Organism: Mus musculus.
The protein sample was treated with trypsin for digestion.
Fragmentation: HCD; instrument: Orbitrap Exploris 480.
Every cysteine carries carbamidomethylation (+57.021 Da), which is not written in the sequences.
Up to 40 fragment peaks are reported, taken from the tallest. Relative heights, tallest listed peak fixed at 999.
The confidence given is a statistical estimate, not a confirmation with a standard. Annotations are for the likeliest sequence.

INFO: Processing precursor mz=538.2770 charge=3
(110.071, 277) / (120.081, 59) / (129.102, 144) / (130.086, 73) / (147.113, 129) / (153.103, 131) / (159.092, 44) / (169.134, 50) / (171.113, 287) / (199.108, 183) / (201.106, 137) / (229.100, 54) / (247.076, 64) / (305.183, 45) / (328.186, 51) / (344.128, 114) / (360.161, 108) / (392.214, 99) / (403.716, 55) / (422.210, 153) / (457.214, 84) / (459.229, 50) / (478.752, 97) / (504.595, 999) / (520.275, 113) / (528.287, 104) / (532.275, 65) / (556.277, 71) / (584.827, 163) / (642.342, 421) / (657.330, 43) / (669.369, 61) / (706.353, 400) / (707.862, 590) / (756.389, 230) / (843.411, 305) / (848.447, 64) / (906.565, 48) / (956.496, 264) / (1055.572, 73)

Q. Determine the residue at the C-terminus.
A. Residue: lysine (K).

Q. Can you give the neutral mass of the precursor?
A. A neutral mass of 1611.809 Da follows from (m/z − 1.00728) × 3.

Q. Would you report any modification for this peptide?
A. Negative.

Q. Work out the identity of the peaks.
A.
110.071,imm H
129.102,y1-H2O
130.086,y1-NH3
147.113,y1
159.092,imm W
171.113,a2
199.108,b2
201.106,int(PM-CO)
229.100,int(PM)
247.076,int(MD)
305.183,y3
328.186,int(DLV)
344.128,int(PMD)
360.161,int(MDL)
392.214,y4
422.210,y7++
457.214,int(PMDL)
459.229,int(MDLV)
478.752,y8++
504.595,y13+++
520.275,y5
528.287,y9++
532.275,precursor-H2O+++
556.277,int(PMDLV)
584.827,y10++
642.342,y11++
657.330,b6
669.369,int(PMDLVL)
706.353,y6
707.862,y12++
756.389,y13++
843.411,y7
956.496,y8
1055.572,y9

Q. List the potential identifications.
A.
* TPMDLVLHWQSGTK (99%)